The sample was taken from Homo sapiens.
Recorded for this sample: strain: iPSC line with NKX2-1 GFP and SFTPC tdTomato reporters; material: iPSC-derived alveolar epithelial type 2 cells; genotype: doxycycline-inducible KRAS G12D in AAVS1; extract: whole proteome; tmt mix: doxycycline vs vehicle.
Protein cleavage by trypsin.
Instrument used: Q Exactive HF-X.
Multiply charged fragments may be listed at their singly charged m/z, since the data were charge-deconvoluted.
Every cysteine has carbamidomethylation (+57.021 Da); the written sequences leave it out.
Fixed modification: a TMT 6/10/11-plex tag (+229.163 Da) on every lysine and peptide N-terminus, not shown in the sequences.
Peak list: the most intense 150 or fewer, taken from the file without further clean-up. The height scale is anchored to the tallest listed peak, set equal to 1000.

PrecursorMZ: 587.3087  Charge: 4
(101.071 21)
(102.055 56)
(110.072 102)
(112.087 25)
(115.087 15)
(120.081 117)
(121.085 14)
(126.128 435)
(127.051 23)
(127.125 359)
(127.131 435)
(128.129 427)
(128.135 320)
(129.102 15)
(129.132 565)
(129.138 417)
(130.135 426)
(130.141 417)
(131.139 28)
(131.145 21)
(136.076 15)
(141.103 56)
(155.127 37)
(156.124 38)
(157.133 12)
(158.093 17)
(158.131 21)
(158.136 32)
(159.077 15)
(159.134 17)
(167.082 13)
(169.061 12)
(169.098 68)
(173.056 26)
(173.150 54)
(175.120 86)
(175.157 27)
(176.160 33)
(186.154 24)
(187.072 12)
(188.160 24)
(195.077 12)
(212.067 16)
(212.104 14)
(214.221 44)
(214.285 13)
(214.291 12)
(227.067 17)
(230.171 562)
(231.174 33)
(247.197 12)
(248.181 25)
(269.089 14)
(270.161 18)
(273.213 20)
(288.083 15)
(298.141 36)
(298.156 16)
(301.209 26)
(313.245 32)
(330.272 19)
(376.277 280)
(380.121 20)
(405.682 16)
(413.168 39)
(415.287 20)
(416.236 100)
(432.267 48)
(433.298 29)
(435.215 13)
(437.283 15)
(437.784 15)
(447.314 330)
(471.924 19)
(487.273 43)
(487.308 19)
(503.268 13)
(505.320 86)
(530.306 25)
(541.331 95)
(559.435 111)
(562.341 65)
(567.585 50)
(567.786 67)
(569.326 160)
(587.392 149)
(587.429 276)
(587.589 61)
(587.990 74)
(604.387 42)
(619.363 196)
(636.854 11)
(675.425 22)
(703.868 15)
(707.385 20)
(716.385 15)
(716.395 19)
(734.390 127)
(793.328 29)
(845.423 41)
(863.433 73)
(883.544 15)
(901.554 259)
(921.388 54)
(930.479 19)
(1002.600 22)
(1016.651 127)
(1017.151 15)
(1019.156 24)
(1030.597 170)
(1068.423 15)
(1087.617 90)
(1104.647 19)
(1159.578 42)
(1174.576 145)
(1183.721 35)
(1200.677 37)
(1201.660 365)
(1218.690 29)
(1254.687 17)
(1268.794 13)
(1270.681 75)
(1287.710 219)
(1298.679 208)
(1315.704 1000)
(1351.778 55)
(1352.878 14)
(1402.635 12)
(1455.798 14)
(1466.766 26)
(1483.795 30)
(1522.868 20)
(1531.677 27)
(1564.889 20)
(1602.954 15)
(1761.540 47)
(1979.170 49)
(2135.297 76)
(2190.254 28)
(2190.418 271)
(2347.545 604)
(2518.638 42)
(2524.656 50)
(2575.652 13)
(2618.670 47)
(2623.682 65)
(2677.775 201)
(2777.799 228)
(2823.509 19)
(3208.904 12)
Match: ADAGKEGNNPAEN(+0.98)GDAK
Est. probability: 99%
Competing matches: none
Chemical formula: C89[13C]12H163N24[15N]3O36
Monoisotopic mass: 2345.2068 Da
Precursor mass error: -0.5 ppm
Share of listed intensity explained: 61%
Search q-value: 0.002
Taxon: Homo sapiens
Observed mass: 2345.206 Da
Residues whose order the peaks leave open: G4-K5, P10-A11
Labelled peaks: 102.055 = E immonium; 126.128 = reporter ion; 127.125 = reporter ion; 127.131 = reporter ion; 128.129 = reporter ion; 128.135 = reporter ion; 129.132 = reporter ion; 129.138 = reporter ion; 130.135 = reporter ion; 130.141 = reporter ion; 131.139 = reporter ion; 131.145 = reporter ion; 230.171 = intact tag; 231.174 = intact tag M+1; 273.213 = a1; 288.083 = internal N(+0.98)GD; 298.141 = internal PAE; 301.209 = b1; 376.277 = y1; 413.168 = internal PAEN(+0.98); 416.236 = b2; 447.314 = y2; 487.273 = b3; 562.341 = y3; 619.363 = y4; 716.385 = y5-H2O; 734.390 = y5; 845.423 = y6-H2O; 863.433 = y6; 883.544 = b5-H2O; 901.554 = b5; 930.479 = y14 2+; 1002.600 = a6; 1030.597 = b6; 1087.617 = b7; 1201.660 = b8; 1287.710 = a9; 1298.679 = b9-NH3; 1315.704 = b9; 1455.798 = a11; 1466.766 = b11-NH3; 1483.795 = b11